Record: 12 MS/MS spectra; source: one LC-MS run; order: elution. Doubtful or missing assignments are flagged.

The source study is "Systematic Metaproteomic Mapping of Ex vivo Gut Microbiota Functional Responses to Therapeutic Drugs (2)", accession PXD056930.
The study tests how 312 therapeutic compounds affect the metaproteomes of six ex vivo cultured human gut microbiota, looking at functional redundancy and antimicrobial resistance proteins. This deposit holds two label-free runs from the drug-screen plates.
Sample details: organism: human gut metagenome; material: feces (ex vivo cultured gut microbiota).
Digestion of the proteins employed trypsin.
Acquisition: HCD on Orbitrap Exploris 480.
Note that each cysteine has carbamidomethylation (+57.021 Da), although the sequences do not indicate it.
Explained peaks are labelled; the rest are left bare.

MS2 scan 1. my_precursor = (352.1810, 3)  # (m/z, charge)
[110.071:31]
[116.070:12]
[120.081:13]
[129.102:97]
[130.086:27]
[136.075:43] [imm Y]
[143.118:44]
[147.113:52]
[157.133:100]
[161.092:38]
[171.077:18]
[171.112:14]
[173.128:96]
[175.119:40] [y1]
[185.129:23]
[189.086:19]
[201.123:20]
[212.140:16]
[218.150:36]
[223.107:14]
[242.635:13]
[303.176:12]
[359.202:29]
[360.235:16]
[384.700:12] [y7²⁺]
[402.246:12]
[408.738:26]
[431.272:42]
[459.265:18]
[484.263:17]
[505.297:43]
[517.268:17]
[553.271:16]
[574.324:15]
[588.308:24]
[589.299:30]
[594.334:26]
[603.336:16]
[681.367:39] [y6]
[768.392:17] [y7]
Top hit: QGTSAGSKYR - 90%

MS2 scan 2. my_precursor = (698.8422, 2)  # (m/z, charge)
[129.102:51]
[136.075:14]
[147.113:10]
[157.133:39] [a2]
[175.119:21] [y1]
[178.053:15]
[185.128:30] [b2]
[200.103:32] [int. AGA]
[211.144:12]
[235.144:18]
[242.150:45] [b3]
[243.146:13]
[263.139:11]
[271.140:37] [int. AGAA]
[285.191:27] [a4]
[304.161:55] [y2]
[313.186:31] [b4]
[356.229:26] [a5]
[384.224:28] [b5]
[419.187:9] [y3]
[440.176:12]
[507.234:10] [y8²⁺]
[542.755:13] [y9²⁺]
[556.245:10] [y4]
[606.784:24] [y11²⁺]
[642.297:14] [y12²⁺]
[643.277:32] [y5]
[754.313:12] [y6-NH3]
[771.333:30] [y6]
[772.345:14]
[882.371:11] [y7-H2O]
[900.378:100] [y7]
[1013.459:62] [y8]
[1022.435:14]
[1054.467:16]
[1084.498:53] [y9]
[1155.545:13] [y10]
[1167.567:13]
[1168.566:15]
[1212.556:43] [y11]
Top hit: LAGAAIEQSHDER - 99%

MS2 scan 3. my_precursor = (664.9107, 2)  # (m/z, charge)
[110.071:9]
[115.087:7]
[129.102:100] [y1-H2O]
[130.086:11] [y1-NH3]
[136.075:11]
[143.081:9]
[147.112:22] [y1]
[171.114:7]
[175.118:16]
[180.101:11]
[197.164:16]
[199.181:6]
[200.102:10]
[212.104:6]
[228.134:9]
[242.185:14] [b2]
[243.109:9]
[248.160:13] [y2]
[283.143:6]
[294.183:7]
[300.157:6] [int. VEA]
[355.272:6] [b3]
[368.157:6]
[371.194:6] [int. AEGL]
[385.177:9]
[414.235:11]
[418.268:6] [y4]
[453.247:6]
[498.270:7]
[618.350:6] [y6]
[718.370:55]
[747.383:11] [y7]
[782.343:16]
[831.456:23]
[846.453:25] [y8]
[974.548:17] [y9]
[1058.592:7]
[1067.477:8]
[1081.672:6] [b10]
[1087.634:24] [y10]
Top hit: KILKVEAEGLTK - 99%

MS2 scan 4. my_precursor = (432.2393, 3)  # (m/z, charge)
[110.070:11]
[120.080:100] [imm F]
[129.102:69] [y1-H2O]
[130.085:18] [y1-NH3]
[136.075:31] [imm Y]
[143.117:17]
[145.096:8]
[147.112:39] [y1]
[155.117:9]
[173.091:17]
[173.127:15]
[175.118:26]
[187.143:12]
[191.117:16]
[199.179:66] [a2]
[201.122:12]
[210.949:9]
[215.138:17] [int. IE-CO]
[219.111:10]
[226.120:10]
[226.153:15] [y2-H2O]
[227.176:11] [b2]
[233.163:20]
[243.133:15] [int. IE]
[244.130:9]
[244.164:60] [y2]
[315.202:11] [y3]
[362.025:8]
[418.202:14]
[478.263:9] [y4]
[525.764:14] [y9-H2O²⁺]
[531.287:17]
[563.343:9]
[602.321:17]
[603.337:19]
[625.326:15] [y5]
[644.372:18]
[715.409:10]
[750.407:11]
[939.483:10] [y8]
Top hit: LIEADKFYAPK - 99%

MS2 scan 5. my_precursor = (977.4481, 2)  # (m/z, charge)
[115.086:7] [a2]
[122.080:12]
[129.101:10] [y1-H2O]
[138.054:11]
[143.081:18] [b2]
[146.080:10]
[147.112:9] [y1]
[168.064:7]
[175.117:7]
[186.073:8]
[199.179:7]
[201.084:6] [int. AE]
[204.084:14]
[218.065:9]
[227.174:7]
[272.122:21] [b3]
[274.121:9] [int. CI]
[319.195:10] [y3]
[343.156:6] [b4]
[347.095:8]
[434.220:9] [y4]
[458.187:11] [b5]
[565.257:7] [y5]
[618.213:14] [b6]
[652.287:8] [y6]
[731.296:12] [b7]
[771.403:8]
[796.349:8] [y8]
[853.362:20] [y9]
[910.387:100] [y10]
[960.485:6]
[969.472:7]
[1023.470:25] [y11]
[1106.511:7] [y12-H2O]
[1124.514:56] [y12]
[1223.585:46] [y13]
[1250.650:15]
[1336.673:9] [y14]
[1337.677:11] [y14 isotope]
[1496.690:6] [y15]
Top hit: AAEADCIVTIGGGSSMDTAK - 99%

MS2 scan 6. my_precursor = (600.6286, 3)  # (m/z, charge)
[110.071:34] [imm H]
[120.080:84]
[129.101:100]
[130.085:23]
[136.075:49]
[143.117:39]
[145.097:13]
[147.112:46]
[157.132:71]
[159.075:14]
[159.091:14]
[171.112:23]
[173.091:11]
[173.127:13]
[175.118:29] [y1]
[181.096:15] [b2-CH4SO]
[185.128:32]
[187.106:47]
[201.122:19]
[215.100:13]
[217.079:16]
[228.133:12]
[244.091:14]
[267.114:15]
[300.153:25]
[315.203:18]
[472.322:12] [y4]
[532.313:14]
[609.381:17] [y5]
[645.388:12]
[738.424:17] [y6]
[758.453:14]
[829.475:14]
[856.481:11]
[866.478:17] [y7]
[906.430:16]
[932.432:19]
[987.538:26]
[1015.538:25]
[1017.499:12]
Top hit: M[Oxidation]PGM[Oxidation]SGLEVQEHLLAR - 90%

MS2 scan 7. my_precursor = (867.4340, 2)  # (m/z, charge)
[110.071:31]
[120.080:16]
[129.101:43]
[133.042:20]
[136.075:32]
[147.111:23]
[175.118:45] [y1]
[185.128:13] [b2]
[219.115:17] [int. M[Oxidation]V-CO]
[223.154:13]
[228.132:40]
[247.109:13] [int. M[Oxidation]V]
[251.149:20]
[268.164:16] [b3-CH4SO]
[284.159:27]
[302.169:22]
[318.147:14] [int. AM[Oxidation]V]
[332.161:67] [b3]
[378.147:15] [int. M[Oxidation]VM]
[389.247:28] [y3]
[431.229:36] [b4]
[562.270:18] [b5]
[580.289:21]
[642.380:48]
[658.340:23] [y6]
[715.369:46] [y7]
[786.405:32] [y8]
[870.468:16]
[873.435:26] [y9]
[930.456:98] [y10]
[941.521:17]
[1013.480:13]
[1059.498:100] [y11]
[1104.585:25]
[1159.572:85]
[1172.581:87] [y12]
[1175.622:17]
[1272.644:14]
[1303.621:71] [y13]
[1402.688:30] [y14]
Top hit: LAM[Oxidation]VMLEGSAGPGDTIR - 99%

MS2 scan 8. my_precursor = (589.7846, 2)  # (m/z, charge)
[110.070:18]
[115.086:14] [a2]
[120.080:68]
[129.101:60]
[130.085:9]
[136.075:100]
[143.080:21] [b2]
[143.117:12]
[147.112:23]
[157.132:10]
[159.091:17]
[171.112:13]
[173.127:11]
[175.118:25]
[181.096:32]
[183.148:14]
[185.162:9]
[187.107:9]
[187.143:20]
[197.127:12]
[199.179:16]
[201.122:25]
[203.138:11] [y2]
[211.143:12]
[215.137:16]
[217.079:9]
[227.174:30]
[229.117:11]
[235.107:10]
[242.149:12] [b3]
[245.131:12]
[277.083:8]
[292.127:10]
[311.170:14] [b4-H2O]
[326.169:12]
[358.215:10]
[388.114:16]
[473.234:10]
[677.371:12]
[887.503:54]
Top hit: AAVSEIEEM[Oxidation]LA - 90%

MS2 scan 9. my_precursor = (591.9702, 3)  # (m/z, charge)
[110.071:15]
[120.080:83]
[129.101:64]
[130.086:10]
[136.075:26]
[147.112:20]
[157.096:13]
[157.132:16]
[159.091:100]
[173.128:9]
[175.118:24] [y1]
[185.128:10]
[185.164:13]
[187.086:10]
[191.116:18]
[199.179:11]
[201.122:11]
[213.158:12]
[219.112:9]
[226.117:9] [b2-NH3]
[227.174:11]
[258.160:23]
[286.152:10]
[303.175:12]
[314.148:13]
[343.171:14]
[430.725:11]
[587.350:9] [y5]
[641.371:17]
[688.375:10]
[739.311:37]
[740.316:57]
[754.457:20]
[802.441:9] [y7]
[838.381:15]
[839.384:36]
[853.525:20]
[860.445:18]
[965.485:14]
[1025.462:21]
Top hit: NKSELAEAESQLEAVR - 60%

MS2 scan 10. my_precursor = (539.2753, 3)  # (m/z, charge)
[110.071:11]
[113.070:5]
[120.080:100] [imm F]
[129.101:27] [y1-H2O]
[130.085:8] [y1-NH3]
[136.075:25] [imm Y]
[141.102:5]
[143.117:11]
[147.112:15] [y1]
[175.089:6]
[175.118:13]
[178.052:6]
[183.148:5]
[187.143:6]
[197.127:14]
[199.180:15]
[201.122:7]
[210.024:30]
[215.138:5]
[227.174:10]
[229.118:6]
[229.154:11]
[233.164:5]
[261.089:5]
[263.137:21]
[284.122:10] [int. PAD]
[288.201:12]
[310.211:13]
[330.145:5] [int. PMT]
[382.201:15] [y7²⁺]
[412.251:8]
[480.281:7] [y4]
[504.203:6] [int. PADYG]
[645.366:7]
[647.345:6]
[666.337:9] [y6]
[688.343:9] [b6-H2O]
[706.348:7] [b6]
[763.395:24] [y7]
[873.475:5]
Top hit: KTFPMTFPADYGIK - 90%

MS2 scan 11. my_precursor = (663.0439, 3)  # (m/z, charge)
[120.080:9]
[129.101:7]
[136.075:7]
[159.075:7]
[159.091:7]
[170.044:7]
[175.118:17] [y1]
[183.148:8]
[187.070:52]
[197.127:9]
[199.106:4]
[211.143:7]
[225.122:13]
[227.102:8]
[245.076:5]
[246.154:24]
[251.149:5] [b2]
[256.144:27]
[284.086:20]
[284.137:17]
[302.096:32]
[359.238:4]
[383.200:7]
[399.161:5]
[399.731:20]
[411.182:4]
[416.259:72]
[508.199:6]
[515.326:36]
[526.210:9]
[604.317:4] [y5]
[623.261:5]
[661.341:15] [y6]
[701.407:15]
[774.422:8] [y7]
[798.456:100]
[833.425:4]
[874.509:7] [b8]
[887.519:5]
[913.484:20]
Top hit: LHPIVSINPELIGGVCIR - 90%

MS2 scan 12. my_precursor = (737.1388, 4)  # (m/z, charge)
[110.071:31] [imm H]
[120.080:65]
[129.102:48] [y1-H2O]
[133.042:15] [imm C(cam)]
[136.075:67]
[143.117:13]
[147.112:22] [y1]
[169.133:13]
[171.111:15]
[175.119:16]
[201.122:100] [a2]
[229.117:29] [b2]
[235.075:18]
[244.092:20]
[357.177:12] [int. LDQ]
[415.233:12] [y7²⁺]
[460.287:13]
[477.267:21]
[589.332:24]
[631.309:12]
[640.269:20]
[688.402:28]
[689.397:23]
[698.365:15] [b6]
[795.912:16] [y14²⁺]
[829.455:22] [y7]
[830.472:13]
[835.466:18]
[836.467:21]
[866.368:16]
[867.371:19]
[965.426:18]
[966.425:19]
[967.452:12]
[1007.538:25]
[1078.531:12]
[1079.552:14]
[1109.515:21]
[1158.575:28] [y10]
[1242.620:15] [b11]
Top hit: DLDQLLKEETGLPVHVAEEPLNCVVK - 90%